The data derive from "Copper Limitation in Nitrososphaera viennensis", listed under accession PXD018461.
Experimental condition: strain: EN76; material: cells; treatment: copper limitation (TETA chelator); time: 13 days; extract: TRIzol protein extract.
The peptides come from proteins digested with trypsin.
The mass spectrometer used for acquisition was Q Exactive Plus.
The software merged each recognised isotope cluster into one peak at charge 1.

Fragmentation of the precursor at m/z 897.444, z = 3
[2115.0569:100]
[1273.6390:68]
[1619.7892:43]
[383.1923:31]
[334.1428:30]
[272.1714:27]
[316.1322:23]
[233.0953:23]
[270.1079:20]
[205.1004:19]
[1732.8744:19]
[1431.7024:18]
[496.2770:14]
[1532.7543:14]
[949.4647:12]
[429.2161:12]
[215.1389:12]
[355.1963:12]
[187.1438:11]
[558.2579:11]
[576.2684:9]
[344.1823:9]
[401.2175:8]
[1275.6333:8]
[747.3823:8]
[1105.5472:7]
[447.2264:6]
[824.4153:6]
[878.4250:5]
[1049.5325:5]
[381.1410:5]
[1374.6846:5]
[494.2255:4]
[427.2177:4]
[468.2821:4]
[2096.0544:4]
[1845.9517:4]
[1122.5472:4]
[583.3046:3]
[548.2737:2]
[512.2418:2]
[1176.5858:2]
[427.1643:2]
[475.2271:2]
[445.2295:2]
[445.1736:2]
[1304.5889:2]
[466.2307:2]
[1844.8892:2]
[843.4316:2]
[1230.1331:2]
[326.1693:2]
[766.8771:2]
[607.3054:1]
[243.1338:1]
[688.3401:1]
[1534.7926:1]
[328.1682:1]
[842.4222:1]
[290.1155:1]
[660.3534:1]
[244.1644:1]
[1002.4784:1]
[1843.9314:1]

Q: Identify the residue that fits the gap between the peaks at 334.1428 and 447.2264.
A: The spacing comes out at 113.0836. That corresponds to leucine or isoleucine (L/I), residue mass 113.0841.

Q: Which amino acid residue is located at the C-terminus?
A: Arginine (R)

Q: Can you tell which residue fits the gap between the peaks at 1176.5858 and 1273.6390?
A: The observed gap, 97.0532, agrees with the residue mass of proline (P), 97.0528.

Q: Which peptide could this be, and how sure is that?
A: {"TMTLEPGDIISTGTPAGVAMSMKEPR": "firm, 99%"}

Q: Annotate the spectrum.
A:
- internal TL-CO, 187.1438
- a2, 205.1004
- internal TL, 215.1389
- b2, 233.0953
- internal LE, 243.1338
- internal PGD, 270.1079
- y2, 272.1714
- internal AMS, 290.1155
- b3-H2O, 316.1322
- internal TLE-H2O, 326.1693
- b3, 334.1428
- internal TLE, 344.1823
- internal KEP, 355.1963
- internal PGDI, 383.1923
- y3, 401.2175
- b4-H2O, 429.2161
- b4, 447.2264
- y8-H2O²⁺, 466.2307
- internal PGDII, 496.2770
- a5, 548.2737
- b5-H2O, 558.2579
- b5, 576.2684
- internal PGDIIS, 583.3046
- y5, 660.3534
- y6, 747.3823
- y15²⁺, 766.8771
- y7, 878.4250
- y8, 949.4647
- y10, 1105.5472
- y22²⁺, 1122.5472
- y11, 1176.5858
- y12, 1273.6390
- y13, 1374.6846
- y14, 1431.7024
- y15, 1532.7543
- y16, 1619.7892
- y17, 1732.8744
- y18, 1845.9517
- y21, 2115.0569

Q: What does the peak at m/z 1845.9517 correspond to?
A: What appears at m/z 1845.9517 is y18, namely the last 18 residues (IISTGTPAGVAMSMKEPR), charge 1+.

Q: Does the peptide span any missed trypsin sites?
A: The missed-cleavage count is 1, with no cut after K23.

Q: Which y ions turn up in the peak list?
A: y2, y3, y5, y6, y7, y8, y10, y11, y12, y13, y14, y15, y16, y17, y18, y21 and y22.

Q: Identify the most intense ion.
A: m/z 2115.0569, ion y21, the last 21 residues (PGDIISTGTPAGVAMSMKEPR), charge 1+.